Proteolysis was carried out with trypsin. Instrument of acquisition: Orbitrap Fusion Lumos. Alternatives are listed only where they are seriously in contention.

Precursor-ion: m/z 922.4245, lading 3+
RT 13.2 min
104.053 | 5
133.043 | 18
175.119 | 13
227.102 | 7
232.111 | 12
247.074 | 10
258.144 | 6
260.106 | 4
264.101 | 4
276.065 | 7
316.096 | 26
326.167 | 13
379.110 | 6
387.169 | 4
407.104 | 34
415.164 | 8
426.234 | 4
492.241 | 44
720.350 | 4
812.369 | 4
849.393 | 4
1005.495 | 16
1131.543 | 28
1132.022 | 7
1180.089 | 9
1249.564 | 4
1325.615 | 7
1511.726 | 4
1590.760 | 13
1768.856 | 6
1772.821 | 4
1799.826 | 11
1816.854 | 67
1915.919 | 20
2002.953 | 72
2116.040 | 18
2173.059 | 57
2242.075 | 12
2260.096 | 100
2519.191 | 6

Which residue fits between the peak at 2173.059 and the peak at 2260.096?
The spacing comes out at 87.037. That corresponds to serine (S), residue mass 87.032.

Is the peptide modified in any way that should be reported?
Yes; carbamidomethylation on C3.

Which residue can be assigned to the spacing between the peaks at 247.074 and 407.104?
The separation is 160.030, consistent with cysteine (C) with carbamidomethylation at residue mass 160.031.

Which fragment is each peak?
{"175.119": "y1 +R", "492.241": "y4 +STE", "720.350": "y6 +LD", "849.393": "y7 +E", "1005.495": "y8 +R", "1249.564": "y10 +ED", "1590.760": "y13 +VLE", "1816.854": "y15 +PE", "1915.919": "y16 +V", "2002.953": "y17 +S", "2116.040": "y18 +L", "2173.059": "y19 +G", "2260.096": "y20 +S", "1180.089": "y21++ +V", "2519.191": "y22 +C(+57.02)", "247.074": "b2 +MD", "407.104": "b3 +C(+57.02)", "1799.826": "y15-NH3", "2242.075": "y20-H2O", "379.110": "a3", "227.102": "PE internal", "232.111": "C(+57.02)V-CO internal", "258.144": "SGL internal", "260.106": "C(+57.02)V internal", "276.065": "DC(+57.02) internal", "104.053": "imm M", "133.043": "imm C(cam)"}

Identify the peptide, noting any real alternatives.
MDC(+57.02)VSGLSVPEVLEEDRELDSTER, probability 0.99

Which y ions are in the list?
y1, y4, y6, y7, y8, y10, y13, y15, y16, y17, y18, y19, y20, y21 and y22.

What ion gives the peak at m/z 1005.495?
m/z 1005.495 is identified as y8, representing the last 8 residues (RELDSTER), charge 1+.